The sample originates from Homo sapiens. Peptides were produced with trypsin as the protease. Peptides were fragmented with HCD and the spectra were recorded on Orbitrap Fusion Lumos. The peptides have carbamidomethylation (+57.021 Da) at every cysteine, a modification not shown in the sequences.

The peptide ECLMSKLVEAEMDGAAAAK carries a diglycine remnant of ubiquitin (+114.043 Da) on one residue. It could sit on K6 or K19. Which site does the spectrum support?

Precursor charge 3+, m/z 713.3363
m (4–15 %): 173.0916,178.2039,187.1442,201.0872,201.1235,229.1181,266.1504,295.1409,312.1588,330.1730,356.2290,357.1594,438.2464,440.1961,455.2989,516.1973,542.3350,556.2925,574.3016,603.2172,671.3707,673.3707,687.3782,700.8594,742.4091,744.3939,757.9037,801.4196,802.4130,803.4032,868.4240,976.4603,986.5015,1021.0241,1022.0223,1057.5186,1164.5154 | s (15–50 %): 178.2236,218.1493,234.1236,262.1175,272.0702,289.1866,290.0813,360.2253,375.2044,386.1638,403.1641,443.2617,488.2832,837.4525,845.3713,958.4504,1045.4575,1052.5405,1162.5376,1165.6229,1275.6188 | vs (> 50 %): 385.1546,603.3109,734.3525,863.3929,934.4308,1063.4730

Supporting ion data: y8 at 734.3525, y10 at 934.4308 and y11 at 1063.4730. Fit: K6, not K19. Position of the modification: K6. Written out: ECLMSK[+114.0429]LVEAEMDGAAAAK.

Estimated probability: 99%
Ions assigned: {"y11": 1063.4730, "y10": 934.4308, "y8": 734.3525, "y7": 603.3109, "y9": 863.3929, "b3-H2O": 385.1546, "y6": 488.2832, "y12": 1162.5376, "b2": 290.0813, "b2-H2O": 272.0702, "y4": 360.2253, "b3": 403.1641, "b6-H2O": 845.3713, "b10": 1275.6188, "b7-H2O": 958.4504, "y11-H2O": 1045.4575, "y3": 289.1866, "internal SK[+114.0429]L": 443.2617, "y2": 218.1493, "internal LMSK[+114.0429]": 574.3016, "internal K[+114.0429]LV": 455.2989, "b7": 976.4603, "b4-H2O": 516.1973, "y2-NH3": 201.1235, "internal EA": 201.0872, "internal EA-CO": 173.0916, "internal K[+114.0429]L": 356.2290, "internal VE": 229.1181, "y16^2": 868.4240, "b8-H2O": 1057.5186}